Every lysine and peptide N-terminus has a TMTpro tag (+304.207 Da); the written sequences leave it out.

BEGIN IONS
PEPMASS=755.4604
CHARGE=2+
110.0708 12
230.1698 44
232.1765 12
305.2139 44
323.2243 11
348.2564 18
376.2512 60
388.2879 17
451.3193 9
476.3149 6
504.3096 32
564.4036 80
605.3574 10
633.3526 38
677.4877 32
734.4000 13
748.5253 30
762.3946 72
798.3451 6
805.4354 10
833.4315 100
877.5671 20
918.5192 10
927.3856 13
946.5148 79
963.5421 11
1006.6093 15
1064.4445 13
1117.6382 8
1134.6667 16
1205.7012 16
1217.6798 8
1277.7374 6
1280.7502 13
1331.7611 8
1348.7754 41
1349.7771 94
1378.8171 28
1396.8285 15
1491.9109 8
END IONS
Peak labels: tag ion at 305.2139 | a(1) at 348.2564 | b(1) at 376.2512 | a(2) at 476.3149 | b(2) at 504.3096 | y(2) at 564.4036 | a(3) at 605.3574 | b(3) at 633.3526 | y(3) at 677.4877 | a(4) at 734.4000 | y(4) at 748.5253 | b(4) at 762.3946 | a(5) at 805.4354 | b(5) at 833.4315 | y(5) at 877.5671 | a(6) at 918.5192 | b(6) at 946.5148 | y(6) at 1006.6093 | y(7)-NH3 at 1117.6382 | y(7) at 1134.6667 | b(7) at 1378.8171
Top candidate: AQEEAIKL - 99%
Formula: C55[13C]14H118N12[15N]4O20; Calculated mass: 1508.9059 Da; Mass error: +0.2 ppm; Share of listed intensity explained: 67%; Cleavages seen: 7 of 7; Protein match: Intercellular adhesion molecule 1 (Icam1, P13597); Location: 523-530; Taxon: Mus musculus; Termini: one end was not made by the enzyme; Order not shown by the fragments: none

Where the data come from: The specimen is from Mus musculus. Sample conditions: strain: C57BL/6J; genotype: wild type; mixed in run: ages 6, 15, 24 and 30 months. The digest was prepared with trypsin. The data come from Orbitrap Fusion Lumos.